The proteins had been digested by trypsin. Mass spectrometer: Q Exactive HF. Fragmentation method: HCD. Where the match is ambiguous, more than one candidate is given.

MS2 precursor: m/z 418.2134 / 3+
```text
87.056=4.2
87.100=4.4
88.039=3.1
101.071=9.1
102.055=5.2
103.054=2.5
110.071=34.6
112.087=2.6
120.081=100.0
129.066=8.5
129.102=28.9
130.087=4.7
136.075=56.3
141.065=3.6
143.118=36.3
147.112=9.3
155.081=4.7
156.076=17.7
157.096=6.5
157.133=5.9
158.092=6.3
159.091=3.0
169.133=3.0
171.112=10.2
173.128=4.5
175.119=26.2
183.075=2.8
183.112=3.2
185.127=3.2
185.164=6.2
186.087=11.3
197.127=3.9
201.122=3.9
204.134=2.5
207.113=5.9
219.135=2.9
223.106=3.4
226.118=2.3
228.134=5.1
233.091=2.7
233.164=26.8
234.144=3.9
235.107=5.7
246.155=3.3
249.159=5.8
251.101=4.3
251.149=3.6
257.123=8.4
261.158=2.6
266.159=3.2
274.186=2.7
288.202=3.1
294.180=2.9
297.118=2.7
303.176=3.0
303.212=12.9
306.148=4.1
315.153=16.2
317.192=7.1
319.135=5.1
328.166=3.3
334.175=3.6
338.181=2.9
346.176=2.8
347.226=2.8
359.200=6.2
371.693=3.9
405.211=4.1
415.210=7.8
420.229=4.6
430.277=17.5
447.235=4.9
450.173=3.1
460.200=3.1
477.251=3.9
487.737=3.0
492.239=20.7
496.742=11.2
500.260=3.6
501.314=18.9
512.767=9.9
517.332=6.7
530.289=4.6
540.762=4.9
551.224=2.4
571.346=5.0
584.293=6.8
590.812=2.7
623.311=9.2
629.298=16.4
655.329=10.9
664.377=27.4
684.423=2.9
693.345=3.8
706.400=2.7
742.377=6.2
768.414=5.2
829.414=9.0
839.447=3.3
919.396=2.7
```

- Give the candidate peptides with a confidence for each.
  FIYSLHSTER
Est. probability: 99%

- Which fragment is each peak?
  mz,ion
102.055,imm. E
110.071,imm. H
112.087,imm. R-NH3
120.081,imm. F
136.075,imm. Y
158.092,y1-NH3
173.128,int(SL-CO)
175.119,y1
183.112,int(SL-H2O)
201.122,int(SL)
223.106,int(YS-CO)
233.091,int(YS-H2O)
233.164,a2
251.101,int(YS)
251.149,int(LH)
261.158,b2
306.148,y5-H2O++
315.153,y5++
338.181,int(SLH)
371.693,y6++
405.211,y3
415.210,y7++
487.737,y8-H2O++
492.239,y4
496.742,y8++
629.298,y5
742.377,y6
829.414,y7

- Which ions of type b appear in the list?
  b2.

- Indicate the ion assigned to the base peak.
  m/z 120.081 is assigned as imm. F, that is, the immonium ion of phenylalanine.

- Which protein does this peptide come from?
  Transmembrane protein 65 (TMEM65, Q6PI78), residues 75 to 84.